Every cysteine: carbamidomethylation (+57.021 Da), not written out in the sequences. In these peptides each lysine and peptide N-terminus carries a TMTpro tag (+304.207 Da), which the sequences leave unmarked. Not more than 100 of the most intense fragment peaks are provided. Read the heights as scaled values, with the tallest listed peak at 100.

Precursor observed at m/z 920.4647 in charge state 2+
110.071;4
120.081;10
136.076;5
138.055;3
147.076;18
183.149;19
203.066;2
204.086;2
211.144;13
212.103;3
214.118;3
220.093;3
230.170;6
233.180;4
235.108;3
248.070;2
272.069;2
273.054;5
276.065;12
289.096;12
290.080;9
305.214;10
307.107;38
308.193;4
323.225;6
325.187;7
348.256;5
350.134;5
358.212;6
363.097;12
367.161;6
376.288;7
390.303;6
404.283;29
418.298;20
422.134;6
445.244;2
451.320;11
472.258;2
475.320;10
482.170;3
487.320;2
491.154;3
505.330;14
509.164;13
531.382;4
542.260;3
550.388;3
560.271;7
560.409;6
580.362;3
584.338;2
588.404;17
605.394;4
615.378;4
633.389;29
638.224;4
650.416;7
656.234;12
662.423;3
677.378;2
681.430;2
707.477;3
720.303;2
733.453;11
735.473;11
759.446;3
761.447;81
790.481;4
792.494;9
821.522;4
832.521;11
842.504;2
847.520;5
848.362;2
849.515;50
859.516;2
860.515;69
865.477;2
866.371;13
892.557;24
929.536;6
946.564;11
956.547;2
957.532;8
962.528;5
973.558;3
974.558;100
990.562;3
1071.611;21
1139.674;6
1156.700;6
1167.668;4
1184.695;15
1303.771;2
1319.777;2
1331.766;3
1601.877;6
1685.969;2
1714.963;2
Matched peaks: y1 +Q (147.08); y2 +C (307.11); y3 +D (422.13); y4 +S (509.16); y5 +F (656.23); y7 +PI (866.37); b1 +V (404.28); b2 +T (505.33); b3 +Q (633.39); b4 +Q (761.45); b5 +V (860.52); b6 +N (974.56); b7 +P (1071.61); b8 +I (1184.70); b9 +F (1331.77); y2-H2O (289.10); y2-NH3 (290.08); y4-H2O (491.15); y5-H2O (638.22); y7-H2O (848.36); b2-H2O (487.32); b3-H2O (615.38); b5-H2O (842.50); b6-H2O (956.55); b6-NH3 (957.53); b8-NH3 (1167.67); a1 (376.29); a3 (605.39); a4 (733.45); a5 (832.52); a6 (946.56); a8 (1156.70); a9 (1303.77); int. PI-CO (183.15); int. SD (203.07); int. PI (211.14); int. NP (212.10); int. VN (214.12); int. FS (235.11); int. DC-CO (248.07); int. DC (276.07); int. NPI (325.19); int. FSD (350.13); int. PIF (358.21); int. SDC (363.10); int. PIFS (445.24); int. NPIF (472.26); int. PIFSD (560.27); int. PIFSDC (720.30); Imm-F (120.08); cleaved tag (305.21)
Best match: VTQQVNPIFSDCQ
Match confidence: 0.99
Mods: only the fixed ones
Calculated mass: 1838.9157 Da
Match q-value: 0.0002
From protein: GMP reductase (Gmpr2, A0A0G2JX25)
Protein positions: 336-348
Neutral mass: 1838.915 Da
Residues the ladder does not order: none

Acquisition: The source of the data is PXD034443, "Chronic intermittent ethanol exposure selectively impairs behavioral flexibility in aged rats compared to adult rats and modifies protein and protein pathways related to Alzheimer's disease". Taxon: Rattus norvegicus. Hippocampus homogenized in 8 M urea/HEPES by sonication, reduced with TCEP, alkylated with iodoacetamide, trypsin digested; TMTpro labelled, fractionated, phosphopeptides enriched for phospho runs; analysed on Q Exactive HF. Digestion enzyme: trypsin. Instrument for these spectra: Q Exactive HF.